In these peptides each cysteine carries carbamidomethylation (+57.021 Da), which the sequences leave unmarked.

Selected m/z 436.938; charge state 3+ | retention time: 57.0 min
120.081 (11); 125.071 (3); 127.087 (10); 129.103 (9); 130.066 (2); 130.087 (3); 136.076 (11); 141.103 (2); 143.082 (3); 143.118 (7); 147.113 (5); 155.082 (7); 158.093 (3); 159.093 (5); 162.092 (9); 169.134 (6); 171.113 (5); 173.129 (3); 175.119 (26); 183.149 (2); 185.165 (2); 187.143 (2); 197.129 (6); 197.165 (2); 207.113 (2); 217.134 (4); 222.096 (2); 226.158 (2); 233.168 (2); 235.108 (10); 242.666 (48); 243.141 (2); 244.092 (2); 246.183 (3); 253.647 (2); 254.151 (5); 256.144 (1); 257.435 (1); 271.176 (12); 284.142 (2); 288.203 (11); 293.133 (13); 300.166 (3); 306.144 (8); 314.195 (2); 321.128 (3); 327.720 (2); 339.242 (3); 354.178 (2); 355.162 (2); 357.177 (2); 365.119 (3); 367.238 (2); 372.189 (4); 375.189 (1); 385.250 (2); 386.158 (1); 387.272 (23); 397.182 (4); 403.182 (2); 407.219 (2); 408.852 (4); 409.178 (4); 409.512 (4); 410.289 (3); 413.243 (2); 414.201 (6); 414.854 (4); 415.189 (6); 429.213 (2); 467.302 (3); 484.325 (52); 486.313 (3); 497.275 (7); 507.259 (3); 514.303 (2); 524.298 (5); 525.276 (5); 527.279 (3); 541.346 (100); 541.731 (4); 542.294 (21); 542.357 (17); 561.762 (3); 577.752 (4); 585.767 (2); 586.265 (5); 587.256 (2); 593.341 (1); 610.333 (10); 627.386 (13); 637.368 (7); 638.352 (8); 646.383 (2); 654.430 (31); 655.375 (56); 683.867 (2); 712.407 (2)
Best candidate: KNELGILGPVIR - almost certain
Formula: C59H105N17O16 | Intensity explained: 65% | Bonds covered: 8 of 11 | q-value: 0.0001 | Protein match: ferroxidase (f5, A0A8C4P120) | Precursor neutral mass: 1307.792 Da
Peak assignments: 175.119 -> y1, 288.203 -> y2, 387.272 -> y3, 484.325 -> y4, 242.666 -> y4++, 541.346 -> y5, 271.176 -> y5++, 654.430 -> y6, 327.720 -> y6++, 372.189 -> b3, 542.294 -> b5, 655.375 -> b6, 413.243 -> b8++, 158.093 -> y1-NH3, 467.302 -> y4-NH3, 354.178 -> b3-H2O, 355.162 -> b3-NH3, 637.368 -> b6-H2O, 638.352 -> b6-NH3, 627.386 -> a6, 127.087 -> int. GP-CO, 143.118 -> int. LG-CO, 155.082 -> int. GP, 169.134 -> int. PV-CO, 171.113 -> int. LG, 197.129 -> int. PV, 244.092 -> int. NE, 254.151 -> int. GPV, 357.177 -> int. NEL, 414.201 -> int. NELG

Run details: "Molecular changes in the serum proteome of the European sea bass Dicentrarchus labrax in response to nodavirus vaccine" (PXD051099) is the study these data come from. The sample comes from Dicentrarchus labrax. Conditions of this sample: material: blood serum. Digestion: trypsin. Instrument of acquisition: Orbitrap Exploris 480.